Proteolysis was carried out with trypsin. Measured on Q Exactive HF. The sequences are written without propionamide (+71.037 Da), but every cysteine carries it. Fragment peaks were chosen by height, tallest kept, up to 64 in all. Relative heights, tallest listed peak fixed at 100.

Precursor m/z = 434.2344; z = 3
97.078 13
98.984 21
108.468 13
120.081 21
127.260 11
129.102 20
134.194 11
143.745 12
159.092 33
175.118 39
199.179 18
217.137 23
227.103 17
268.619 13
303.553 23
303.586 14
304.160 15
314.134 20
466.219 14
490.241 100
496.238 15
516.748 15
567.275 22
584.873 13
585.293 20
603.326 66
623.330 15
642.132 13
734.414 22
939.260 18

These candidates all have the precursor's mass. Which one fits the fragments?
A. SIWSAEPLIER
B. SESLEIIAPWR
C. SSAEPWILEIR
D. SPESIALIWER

Choice D, SPESIALIWER. Series b and y, matched ions: 2 for A, 1 for B, 1 for C and 6 for D.

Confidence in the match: 99%
Ion assignments:
159.092: imm W
175.118: y1
227.103: internal PE
304.160: y2
314.134: b3
490.241: y3
496.238: b5-18
567.275: b6-18
585.293: b6
603.326: y4